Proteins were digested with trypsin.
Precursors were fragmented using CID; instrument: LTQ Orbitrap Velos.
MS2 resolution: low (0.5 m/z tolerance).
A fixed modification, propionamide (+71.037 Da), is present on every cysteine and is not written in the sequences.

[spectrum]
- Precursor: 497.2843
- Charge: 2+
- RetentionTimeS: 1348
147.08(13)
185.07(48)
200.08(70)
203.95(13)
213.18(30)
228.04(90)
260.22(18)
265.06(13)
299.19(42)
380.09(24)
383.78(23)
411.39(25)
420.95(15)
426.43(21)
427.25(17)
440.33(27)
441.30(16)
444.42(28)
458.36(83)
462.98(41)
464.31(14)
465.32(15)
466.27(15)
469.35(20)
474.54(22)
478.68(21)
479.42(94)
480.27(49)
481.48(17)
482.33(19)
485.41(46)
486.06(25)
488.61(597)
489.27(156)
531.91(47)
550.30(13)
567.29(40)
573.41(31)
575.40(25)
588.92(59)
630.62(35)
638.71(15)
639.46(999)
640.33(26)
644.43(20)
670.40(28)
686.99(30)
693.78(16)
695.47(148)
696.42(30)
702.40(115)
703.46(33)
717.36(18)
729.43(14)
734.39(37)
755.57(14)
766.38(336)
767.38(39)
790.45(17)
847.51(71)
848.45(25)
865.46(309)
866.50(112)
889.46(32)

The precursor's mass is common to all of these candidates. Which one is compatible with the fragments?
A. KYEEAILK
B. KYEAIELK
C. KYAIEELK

Option A, KYEEAILK.

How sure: 98%
Explained peaks:
ion	m/z
y4	444.42
precursor-H2O++	488.61
precursor-NH3++	489.27
y5	573.41
y6	702.40
y6 iso1	703.46
b6	734.39
y7	865.46
y7 iso1	866.50